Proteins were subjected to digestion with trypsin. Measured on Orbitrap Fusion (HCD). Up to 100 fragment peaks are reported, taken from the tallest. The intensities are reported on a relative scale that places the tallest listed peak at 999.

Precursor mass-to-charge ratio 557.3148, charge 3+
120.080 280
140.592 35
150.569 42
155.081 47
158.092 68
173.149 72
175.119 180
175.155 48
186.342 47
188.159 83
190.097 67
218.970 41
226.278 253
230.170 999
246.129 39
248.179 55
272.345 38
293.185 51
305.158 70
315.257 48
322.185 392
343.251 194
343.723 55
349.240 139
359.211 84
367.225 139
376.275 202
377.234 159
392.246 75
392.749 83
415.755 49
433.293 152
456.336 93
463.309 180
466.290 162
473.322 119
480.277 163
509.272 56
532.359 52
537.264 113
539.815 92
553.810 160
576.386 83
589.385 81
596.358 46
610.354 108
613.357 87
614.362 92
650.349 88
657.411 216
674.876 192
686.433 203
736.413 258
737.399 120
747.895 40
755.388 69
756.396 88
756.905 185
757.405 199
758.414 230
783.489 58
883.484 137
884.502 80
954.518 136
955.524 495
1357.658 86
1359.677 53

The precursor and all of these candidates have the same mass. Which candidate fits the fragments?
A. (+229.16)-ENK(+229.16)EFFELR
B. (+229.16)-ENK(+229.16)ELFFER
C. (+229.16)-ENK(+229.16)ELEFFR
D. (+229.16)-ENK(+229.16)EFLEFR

(D)
Totals of matched b and y ions: 5 for A, 5 for B, 6 for C and 8 for D.

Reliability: 99%
Explained peaks: 230.170 tag ion, 322.185 y(2), 120.080 imm. F, 674.876 b(7)²⁺, 175.119 y(1), 480.277 b(4)²⁺, 553.810 b(5)²⁺, 610.354 b(6)²⁺, 359.211 b(1), 305.158 y(2)-NH3, 158.092 y(1)-NH3, 415.755 b(3)²⁺